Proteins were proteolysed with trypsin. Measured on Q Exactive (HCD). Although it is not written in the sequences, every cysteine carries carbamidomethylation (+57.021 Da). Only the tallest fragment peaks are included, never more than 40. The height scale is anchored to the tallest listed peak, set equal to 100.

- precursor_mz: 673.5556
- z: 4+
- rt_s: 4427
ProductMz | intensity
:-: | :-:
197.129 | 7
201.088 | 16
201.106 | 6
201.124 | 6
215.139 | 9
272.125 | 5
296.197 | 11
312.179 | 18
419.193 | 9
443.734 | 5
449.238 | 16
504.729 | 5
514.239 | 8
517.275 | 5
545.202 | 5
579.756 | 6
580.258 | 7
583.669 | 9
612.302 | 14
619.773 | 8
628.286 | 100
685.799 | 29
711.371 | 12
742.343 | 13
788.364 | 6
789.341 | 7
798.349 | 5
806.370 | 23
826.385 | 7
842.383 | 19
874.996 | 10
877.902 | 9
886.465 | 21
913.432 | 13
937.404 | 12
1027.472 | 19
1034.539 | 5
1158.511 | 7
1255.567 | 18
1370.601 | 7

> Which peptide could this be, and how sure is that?
1. LSTQDFNMAAEIDPMNSDVYHHR (prob. 99%)

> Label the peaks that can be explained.
312.179	y2
449.238	y3
612.302	y4
711.371	y5
913.432	y7
1027.472	y8
514.239	y8(2+)
1158.511	y9
579.756	y9(2+)
1255.567	y10
628.286	y10(2+)
419.193	y10(3+)
1370.601	y11
685.799	y11(2+)
742.343	y12(2+)
842.383	y14(2+)
877.902	y15(2+)
201.124	b2
806.370	b7
937.404	b8
619.773	y10-17(2+)
798.349	y13-17(2+)
788.364	b7-18
789.341	b7-17
201.088	internal AE
272.125	internal AAE
545.202	internal PMNSD
580.258	y9(2+) isotope

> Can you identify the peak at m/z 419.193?
m/z 419.193 is due to y10(3+), that is, the last 10 residues (PMNSDVYHHR), charge 3+.

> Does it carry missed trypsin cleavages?
Zero missed sites.

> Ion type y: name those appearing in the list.
y2, y3, y4, y5, y7, y8, y9, y10, y11, y12, y14 and y15.

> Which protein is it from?
Mitochondrial import receptor subunit TOM70 (Tomm70, Q9CZW5), residues 388 to 410; number of other genes with the same peptide: 1.